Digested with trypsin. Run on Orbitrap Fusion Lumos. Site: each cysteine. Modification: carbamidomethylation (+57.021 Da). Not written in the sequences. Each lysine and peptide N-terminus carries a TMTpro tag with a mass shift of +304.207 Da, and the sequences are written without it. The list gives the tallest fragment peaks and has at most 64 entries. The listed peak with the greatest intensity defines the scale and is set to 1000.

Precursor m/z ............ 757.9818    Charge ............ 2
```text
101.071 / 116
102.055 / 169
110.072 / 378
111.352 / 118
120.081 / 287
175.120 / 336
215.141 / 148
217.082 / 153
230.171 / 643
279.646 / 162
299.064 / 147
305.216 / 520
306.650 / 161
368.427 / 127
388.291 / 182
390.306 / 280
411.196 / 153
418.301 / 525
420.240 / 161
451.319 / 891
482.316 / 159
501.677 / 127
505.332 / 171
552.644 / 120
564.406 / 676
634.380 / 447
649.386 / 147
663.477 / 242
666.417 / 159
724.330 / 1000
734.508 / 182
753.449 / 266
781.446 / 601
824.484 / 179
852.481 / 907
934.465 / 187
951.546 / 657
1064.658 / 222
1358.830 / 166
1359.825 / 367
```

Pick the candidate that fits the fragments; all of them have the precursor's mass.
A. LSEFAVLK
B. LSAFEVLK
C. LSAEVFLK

Candidate A.

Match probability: 99%
Annotated peaks:
852.481,b5
451.319,y1
564.406,y2
951.546,b6
781.446,b4
418.301,b1
305.216,intact tag
634.380,b3
120.081,immonium F
390.306,a1
753.449,a4
663.477,y3
734.508,y4
824.484,a5
505.332,b2
102.055,immonium E
217.082,int. SE